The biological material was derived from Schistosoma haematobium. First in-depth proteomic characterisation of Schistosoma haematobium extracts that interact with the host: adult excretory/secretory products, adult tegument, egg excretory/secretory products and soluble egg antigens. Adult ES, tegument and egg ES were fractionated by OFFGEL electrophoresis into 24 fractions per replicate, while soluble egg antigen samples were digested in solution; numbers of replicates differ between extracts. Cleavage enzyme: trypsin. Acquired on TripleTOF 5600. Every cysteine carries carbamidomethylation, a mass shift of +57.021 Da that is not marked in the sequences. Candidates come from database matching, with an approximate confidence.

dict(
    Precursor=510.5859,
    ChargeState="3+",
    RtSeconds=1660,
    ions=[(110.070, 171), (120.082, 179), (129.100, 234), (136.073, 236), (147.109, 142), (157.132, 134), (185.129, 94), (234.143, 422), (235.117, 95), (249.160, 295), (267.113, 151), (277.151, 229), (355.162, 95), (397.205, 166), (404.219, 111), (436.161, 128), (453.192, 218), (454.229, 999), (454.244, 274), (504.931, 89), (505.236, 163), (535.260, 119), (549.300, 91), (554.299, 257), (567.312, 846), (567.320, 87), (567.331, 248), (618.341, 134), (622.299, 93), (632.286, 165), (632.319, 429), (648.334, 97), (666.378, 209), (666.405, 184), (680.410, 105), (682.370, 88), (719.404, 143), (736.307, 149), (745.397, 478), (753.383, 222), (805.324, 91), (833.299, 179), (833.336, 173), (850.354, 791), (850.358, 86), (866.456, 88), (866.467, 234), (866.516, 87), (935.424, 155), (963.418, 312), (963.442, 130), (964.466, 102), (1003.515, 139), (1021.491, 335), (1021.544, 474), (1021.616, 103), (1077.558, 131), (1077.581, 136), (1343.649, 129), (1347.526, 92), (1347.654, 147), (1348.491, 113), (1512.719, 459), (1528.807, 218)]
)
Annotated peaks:
m/z 234.143: y2 +SK
m/z 397.205: y3 +Y
m/z 454.229: y4 +G
m/z 567.312: y5 +L
m/z 680.410: y6 +I
m/z 1077.558: y10
m/z 1343.649: y12 +EH
m/z 453.192: b3 +WEH
m/z 736.307: b6 +PEG
m/z 850.354: b7 +N
m/z 963.442: b8 +I
m/z 549.300: y5-H2O
m/z 833.336: b7-NH3
m/z 110.070: Imm-H
m/z 136.073: Imm-Y
First choice: WEHPEGNILGYSK, probability 99%
PTMs: none
Theoretical neutral mass: 1528.7310 Da
Mass error: +3.2 ppm
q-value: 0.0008
Residues the ladder does not order: E2-H3, P4-G6, S12-K13